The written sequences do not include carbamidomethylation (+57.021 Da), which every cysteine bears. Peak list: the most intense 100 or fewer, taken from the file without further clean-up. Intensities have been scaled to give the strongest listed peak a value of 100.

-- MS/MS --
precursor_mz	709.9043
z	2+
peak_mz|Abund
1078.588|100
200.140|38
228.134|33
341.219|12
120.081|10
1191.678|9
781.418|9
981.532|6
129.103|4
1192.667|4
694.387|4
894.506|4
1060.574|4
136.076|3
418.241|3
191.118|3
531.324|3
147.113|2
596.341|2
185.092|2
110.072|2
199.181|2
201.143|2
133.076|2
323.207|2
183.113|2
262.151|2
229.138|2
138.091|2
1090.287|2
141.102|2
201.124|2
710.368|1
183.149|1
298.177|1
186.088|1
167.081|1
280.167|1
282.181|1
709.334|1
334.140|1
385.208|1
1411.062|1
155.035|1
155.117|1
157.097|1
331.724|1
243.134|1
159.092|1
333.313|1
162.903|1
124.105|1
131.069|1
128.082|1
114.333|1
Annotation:
| m/z | ion |
|---|---|
| 129.103 | int GV-CO |
| 136.076 | Imm-Y |
| 157.097 | int GV |
| 167.081 | int PS-H2O |
| 183.113 | int SL-H2O |
| 185.092 | int PS |
| 200.140 | a(2) |
| 201.124 | int SL |
| 201.143 | a(2)+i |
| 228.134 | b(2) |
| 229.138 | b(2)+i |
| 262.151 | y(2) |
| 280.167 | int LPS-H2O |
| 298.177 | int LPS |
| 323.207 | b(3)-H2O |
| 341.219 | b(3) |
| 385.208 | int PSLS |
| 418.241 | y(4) |
| 531.324 | y(5) |
| 596.341 | y(11)^2 |
| 694.387 | y(6) |
| 781.418 | y(7) |
| 894.506 | y(8) |
| 981.532 | y(9) |
| 1060.574 | y(10)-H2O |
| 1078.588 | y(10) |
| 1191.678 | y(11) |
Candidate: NILPSLSYIGVSR
How sure: confident
Runners-up: none found
Modified residues: none
Chemical formula: C64H107N17O19
Backbone bonds with an ion: 9 of 12
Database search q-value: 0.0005
Observed mass: 1417.794 Da
Peptide ends: one end was not made by the enzyme

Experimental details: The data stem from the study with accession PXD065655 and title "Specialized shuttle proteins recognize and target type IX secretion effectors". The sample was taken from Flavobacterium johnsoniae. Sample details: strain: CJ1827 (streptomycin-resistant derivative of ATCC 17061); material: cell lysate; medium: Casitone Yeast Extract (CYE); extract: anti-GFP co-immunoprecipitation after DSSO cross-linking. The protease used was trypsin. Spectrometer: Q Exactive Plus. These are deconvoluted peaks, so an ion of higher charge, the precursor included, can appear at its 1+ m/z.